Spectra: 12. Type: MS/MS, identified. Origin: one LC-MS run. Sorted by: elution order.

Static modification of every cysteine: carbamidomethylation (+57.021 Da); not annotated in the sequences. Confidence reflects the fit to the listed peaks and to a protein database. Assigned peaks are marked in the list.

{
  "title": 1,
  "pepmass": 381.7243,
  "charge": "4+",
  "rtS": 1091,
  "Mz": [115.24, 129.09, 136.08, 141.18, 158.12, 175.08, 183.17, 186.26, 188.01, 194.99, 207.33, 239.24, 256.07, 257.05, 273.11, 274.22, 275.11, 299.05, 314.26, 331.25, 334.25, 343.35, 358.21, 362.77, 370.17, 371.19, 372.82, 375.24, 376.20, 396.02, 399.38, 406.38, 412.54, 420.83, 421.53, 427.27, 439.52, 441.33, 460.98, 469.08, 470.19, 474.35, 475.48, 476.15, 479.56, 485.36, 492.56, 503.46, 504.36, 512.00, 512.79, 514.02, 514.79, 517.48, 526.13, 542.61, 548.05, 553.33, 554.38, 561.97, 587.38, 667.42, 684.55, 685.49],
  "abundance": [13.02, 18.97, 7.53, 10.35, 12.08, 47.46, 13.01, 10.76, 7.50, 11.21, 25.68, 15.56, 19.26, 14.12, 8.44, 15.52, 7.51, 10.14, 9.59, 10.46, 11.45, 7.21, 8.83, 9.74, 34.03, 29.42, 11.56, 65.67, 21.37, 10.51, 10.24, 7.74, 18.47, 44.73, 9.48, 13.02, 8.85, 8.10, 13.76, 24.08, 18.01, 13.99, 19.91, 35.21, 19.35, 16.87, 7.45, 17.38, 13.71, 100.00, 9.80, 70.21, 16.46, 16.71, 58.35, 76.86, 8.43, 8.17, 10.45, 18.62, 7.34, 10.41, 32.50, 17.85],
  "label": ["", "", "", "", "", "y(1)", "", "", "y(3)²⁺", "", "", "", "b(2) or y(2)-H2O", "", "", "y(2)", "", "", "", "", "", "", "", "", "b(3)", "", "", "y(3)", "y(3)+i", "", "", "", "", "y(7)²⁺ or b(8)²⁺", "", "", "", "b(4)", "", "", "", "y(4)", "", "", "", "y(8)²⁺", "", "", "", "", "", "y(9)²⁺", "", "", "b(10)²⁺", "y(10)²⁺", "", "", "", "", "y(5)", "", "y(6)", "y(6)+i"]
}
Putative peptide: VRNAGGERPLVTVR
Posterior probability: 0.99
Other contenders: none close
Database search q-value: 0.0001

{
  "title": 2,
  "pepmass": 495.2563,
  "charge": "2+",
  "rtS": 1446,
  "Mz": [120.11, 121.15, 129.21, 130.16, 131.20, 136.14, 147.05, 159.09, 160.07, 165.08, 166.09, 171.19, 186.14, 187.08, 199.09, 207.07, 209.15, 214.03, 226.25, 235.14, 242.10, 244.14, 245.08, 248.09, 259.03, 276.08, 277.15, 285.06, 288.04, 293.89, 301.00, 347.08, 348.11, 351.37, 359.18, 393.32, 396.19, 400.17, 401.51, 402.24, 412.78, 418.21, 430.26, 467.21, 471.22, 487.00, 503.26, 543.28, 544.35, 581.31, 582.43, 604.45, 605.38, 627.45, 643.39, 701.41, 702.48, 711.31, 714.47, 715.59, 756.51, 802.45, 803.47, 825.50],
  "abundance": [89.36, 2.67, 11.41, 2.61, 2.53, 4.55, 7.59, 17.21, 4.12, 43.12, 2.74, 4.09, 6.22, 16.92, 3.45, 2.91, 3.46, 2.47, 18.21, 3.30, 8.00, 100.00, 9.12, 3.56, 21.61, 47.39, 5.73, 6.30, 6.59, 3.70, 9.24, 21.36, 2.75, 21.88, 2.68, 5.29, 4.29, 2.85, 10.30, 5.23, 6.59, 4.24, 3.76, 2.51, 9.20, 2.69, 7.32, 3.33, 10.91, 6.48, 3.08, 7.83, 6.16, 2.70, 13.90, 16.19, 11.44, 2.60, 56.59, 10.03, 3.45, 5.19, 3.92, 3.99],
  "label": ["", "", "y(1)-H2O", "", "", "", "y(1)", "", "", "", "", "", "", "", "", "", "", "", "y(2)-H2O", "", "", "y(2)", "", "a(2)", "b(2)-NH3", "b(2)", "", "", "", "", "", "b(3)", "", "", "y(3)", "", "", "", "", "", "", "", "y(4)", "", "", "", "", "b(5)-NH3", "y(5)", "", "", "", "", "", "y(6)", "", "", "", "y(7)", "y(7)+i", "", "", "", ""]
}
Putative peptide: FQAVNADPK
Posterior probability: 0.99
Other contenders: none close
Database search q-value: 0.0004

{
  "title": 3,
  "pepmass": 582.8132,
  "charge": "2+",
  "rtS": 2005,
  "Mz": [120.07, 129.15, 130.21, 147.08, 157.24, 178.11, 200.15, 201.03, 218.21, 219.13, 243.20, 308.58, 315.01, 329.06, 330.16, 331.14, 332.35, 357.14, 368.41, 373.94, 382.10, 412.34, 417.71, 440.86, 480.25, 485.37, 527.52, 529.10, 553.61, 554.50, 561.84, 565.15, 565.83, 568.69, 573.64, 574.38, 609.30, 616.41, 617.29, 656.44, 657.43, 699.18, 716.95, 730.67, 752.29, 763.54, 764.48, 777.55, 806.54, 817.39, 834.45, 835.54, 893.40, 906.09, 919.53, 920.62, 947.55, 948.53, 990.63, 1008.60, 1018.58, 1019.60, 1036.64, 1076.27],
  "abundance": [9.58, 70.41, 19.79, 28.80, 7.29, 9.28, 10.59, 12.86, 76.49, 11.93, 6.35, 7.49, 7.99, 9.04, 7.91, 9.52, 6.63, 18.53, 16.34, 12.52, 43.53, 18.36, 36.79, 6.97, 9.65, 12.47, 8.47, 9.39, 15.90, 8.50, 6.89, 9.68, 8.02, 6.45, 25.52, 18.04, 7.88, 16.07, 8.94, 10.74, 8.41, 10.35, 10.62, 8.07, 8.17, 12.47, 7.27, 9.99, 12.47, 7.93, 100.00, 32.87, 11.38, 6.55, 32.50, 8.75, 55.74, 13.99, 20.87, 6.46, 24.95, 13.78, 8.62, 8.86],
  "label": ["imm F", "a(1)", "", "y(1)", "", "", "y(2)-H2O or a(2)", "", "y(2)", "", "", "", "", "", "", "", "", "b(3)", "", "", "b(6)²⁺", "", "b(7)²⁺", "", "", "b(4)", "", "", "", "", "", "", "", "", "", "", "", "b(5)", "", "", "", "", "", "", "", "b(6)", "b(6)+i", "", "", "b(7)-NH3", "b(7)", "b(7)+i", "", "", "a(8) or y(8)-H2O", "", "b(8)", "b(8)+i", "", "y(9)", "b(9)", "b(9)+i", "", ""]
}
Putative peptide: RAEQMFAIAK
Posterior probability: 0.99
Other contenders: none close
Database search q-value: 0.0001

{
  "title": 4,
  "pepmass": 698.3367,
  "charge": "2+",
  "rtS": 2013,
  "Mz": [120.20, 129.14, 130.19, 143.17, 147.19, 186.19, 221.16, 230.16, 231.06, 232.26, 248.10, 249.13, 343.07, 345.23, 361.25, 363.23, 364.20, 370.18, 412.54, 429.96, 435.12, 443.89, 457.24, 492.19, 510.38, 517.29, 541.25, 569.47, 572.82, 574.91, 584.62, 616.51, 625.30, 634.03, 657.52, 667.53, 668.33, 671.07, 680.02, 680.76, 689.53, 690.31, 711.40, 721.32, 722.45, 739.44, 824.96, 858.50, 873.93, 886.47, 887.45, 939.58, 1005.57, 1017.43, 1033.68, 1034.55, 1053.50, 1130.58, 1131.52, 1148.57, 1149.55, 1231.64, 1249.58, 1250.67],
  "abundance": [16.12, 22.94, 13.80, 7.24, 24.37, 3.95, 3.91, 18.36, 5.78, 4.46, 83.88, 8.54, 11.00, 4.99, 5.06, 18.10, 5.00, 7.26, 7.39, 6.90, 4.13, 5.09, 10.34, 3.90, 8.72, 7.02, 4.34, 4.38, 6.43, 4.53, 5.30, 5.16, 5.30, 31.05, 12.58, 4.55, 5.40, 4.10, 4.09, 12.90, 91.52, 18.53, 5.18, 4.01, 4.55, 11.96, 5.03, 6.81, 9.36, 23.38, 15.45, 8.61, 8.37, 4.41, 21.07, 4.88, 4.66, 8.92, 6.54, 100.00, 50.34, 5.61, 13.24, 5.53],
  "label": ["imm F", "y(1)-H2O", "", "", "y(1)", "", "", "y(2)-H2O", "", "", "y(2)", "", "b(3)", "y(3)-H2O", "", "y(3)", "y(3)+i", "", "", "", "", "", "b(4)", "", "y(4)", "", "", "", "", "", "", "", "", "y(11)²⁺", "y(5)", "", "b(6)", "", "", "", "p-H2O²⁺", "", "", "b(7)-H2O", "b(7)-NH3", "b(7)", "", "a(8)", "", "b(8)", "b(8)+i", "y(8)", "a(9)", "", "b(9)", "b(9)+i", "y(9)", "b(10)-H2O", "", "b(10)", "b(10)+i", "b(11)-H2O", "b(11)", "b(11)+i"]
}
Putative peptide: EGRNPNAFFDTK
Posterior probability: 0.99
Other contenders: none close
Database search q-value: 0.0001

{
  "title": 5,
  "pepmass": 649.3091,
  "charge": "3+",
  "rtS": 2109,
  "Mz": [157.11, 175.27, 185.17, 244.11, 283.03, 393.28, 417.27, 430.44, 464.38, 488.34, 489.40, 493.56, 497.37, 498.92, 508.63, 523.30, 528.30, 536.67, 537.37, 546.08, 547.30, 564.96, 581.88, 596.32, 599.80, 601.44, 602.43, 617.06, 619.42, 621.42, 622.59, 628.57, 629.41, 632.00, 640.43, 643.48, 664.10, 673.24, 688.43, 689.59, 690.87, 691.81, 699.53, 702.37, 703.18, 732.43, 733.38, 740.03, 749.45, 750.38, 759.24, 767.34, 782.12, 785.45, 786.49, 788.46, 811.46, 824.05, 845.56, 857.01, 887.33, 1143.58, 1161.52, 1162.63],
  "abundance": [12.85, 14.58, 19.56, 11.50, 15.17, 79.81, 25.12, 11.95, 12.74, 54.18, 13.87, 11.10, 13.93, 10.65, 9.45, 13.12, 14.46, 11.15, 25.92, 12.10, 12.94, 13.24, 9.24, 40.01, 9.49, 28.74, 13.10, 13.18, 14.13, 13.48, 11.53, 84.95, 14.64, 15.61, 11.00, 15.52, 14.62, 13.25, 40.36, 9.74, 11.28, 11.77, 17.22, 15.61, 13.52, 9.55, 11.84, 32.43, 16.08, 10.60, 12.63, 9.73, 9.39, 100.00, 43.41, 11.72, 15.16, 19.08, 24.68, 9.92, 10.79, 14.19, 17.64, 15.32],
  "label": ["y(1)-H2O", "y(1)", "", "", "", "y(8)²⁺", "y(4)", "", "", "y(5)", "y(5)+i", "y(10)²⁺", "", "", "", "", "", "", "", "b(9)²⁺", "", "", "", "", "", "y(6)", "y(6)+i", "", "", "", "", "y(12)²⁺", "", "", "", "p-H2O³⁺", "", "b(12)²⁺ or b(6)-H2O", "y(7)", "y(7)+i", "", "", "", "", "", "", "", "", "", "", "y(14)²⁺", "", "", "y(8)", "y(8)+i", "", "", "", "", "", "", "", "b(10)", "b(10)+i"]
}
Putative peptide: EGNENFRNEAPSLAANGR
Posterior probability: 0.99
Other contenders: none close
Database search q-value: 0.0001

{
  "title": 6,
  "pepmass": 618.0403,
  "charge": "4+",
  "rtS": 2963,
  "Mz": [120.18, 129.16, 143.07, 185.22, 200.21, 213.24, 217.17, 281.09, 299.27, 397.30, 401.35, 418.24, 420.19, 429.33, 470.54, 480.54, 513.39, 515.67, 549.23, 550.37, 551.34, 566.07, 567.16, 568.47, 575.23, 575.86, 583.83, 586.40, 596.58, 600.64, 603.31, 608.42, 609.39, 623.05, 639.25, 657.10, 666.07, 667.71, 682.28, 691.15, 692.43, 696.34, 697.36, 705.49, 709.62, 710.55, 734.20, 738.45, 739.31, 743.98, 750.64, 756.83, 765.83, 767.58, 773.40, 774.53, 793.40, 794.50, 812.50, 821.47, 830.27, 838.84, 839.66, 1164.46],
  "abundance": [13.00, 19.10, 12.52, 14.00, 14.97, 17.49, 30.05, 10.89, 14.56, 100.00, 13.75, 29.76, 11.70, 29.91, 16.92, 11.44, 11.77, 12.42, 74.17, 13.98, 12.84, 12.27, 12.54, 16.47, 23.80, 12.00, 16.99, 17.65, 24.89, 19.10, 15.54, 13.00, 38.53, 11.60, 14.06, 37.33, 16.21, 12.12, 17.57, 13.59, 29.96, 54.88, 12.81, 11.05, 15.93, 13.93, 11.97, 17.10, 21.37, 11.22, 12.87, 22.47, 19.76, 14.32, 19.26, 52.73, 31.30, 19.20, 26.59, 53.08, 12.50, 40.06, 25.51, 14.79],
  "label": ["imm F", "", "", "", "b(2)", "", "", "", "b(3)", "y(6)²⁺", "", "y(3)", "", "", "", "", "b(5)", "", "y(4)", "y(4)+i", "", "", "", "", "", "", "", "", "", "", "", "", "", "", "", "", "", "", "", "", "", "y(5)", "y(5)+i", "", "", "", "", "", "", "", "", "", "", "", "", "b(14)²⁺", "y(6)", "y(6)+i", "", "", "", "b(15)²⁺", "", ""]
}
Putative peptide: AKVTIEDGYRPSDDEPFMNER
Posterior probability: 0.99
Other contenders: none close
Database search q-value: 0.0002

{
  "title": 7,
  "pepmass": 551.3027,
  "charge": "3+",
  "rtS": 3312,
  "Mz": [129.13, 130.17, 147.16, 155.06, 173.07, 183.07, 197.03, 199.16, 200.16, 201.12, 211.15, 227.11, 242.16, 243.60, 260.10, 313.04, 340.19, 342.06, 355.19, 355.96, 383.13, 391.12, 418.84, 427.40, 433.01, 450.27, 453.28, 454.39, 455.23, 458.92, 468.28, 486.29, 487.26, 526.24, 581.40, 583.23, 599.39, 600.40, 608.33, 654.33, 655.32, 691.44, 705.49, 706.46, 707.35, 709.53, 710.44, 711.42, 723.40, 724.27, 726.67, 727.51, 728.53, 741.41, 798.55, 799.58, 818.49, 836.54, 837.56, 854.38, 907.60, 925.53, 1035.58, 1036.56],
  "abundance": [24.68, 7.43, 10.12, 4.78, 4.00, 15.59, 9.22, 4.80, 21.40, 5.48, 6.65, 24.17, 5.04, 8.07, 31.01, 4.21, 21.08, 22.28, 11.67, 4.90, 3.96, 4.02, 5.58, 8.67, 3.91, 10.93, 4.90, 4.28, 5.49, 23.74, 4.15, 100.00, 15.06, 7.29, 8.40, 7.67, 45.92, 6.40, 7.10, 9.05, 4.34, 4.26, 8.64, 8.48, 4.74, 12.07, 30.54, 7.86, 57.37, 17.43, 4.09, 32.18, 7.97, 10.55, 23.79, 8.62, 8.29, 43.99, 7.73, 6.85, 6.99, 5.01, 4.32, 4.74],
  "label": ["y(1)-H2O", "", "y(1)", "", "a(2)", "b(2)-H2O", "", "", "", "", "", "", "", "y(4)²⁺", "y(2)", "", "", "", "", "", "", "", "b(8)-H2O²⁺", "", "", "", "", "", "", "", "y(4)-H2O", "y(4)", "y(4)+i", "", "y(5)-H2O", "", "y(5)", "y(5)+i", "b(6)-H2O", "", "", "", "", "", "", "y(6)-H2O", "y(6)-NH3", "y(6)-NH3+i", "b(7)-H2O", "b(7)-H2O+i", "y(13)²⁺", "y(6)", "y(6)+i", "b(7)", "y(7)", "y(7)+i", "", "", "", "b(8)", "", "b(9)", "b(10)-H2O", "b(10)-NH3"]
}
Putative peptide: EAAKPEDLAQLPEIK
Posterior probability: 0.99
Other contenders: none close
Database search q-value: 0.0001

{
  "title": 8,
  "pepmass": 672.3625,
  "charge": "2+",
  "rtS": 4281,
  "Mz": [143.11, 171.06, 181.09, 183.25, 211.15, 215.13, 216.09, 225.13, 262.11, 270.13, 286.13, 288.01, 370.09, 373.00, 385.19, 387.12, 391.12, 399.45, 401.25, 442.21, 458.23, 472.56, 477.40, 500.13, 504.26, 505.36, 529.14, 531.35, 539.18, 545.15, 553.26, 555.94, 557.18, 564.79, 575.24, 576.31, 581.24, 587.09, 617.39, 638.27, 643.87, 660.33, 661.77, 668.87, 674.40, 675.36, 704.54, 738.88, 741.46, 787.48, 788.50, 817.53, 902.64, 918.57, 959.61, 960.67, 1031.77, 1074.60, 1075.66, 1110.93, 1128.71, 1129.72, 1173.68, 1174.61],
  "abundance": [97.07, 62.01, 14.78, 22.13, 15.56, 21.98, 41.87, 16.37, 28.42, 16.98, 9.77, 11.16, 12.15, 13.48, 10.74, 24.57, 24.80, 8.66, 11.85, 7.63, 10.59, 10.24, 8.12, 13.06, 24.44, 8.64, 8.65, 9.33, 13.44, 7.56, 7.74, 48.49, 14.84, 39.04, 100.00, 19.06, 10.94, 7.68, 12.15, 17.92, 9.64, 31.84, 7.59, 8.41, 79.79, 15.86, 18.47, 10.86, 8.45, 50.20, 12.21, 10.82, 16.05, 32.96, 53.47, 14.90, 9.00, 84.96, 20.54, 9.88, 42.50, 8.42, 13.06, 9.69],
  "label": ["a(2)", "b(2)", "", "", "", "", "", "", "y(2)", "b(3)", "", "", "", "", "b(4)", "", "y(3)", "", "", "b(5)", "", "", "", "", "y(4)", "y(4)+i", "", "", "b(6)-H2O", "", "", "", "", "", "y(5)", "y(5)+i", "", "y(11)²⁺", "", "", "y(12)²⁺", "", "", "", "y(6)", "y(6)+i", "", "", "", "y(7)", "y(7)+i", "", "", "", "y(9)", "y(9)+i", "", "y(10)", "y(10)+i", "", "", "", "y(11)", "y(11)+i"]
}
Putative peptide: GIVDGDLVALESR
Posterior probability: 0.99
Other contenders: none close
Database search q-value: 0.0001

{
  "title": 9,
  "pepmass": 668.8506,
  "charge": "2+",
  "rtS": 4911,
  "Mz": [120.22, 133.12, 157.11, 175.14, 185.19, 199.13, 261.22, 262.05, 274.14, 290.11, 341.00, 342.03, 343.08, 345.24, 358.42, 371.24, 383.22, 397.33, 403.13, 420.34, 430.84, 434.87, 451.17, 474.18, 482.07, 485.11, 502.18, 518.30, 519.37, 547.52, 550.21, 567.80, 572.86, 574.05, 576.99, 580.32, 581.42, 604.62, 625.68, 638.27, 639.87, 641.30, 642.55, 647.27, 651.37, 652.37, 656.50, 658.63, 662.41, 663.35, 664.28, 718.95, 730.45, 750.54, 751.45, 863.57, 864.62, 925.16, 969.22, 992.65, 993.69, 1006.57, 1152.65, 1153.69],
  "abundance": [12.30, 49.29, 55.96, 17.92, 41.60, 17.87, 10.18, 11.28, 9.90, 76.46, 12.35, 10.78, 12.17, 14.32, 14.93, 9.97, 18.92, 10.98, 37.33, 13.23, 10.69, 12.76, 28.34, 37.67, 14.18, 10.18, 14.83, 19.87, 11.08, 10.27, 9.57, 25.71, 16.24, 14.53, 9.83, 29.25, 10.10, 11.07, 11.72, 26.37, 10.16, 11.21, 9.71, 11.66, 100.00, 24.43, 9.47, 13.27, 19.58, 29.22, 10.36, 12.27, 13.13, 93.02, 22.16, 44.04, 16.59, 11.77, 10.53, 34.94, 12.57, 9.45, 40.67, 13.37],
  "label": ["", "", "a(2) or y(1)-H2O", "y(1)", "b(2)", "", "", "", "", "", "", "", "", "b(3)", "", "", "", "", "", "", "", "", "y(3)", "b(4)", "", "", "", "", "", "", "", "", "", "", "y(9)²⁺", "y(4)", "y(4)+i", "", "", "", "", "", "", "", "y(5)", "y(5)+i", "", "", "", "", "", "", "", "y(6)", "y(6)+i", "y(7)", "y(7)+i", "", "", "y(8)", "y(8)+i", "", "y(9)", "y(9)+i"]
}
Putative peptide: AICEIVAEYLR
Posterior probability: 0.99
Other contenders: none close
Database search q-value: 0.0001

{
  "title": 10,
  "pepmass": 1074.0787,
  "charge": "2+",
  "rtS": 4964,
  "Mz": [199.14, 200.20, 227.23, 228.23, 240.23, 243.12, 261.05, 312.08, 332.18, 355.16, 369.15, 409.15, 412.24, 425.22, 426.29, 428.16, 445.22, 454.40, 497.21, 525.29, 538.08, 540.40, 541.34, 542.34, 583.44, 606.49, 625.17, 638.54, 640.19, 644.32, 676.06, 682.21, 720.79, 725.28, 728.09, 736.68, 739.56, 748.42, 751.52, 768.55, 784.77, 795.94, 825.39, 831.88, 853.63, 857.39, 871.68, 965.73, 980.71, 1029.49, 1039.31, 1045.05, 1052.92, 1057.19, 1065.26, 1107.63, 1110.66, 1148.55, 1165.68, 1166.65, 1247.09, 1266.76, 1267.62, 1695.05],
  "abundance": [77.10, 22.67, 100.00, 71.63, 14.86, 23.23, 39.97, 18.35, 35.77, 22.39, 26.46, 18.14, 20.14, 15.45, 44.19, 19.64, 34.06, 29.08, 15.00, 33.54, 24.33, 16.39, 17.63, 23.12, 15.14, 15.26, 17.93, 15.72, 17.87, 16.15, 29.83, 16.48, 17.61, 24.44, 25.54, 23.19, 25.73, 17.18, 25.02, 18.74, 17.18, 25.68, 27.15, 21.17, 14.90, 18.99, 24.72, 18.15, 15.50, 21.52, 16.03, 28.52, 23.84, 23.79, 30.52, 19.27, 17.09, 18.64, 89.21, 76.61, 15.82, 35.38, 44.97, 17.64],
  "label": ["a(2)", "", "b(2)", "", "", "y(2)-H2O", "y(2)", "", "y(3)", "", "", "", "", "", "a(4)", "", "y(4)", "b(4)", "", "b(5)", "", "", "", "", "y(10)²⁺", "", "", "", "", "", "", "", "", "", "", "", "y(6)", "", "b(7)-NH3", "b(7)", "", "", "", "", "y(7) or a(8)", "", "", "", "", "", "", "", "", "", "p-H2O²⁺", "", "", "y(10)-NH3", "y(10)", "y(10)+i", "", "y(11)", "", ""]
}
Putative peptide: ILVQAQDITPTNNFFLANK
Posterior probability: 0.99
Other contenders: none close
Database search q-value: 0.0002

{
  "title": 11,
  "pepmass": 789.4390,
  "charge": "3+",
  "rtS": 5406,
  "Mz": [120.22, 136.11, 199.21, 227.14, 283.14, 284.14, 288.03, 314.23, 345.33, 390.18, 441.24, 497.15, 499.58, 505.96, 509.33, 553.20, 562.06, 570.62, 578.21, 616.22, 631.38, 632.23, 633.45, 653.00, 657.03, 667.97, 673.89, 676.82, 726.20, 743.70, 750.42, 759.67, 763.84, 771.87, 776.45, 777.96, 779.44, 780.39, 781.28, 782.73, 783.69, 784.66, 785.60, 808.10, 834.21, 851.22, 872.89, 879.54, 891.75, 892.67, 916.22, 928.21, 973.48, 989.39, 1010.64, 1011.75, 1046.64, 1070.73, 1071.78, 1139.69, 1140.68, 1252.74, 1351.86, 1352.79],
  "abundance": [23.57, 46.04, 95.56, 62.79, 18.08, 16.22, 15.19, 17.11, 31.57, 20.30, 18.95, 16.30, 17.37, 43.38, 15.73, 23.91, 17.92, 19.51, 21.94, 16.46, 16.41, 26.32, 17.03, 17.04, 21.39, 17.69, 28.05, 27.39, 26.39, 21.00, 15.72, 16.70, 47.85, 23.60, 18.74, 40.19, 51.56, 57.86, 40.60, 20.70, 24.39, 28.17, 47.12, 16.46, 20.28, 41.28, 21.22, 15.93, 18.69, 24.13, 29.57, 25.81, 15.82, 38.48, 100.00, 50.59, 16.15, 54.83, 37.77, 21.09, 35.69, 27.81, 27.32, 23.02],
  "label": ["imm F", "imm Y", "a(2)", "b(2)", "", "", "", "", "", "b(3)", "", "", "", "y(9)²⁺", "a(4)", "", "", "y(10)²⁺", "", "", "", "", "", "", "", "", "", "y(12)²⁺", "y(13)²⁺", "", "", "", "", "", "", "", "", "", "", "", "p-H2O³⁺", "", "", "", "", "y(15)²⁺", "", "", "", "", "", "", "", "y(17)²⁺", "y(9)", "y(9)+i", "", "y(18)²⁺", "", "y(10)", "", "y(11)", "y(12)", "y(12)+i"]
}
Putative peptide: ILYFESYVVIEPGLTPLKER
Posterior probability: 0.90
Other contenders: none close
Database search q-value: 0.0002

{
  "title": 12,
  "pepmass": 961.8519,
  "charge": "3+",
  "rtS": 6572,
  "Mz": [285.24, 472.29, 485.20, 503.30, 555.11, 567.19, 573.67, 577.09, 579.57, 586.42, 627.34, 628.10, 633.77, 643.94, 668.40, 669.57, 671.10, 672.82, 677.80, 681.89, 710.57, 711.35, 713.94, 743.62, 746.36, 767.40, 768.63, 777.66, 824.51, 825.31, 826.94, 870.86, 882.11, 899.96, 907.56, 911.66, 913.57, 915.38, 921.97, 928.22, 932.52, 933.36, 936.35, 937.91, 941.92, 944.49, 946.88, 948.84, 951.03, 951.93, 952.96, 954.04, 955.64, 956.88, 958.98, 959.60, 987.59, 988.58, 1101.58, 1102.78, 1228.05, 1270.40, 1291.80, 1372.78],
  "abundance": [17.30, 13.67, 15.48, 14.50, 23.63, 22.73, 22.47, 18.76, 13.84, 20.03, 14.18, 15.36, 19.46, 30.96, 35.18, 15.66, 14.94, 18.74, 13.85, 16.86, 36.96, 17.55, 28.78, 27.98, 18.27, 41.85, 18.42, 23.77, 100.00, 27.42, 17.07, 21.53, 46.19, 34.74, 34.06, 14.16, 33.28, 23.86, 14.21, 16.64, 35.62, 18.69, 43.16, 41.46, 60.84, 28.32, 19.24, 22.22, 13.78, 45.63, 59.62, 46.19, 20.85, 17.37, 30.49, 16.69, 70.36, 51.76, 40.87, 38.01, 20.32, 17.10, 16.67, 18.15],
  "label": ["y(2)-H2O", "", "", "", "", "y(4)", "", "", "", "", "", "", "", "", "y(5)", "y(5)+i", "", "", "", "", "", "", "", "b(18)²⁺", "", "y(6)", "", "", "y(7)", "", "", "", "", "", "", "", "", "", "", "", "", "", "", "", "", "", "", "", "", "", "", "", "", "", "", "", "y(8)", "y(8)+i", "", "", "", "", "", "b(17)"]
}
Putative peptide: GGAGFGSVAASGLIGGLIGAGLLYGVTTYQR
Posterior probability: 0.90
Other contenders: none close
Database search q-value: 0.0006

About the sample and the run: Taxon: Methylorubrum extorquens PA1. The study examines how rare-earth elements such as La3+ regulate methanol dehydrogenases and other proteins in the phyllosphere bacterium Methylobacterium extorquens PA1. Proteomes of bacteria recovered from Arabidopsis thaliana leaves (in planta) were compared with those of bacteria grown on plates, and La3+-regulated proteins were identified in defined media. Digestion: trypsin. Fragmentation: HCD; instrument: Orbitrap Fusion. Fragment m/z values are accurate only to about 0.5.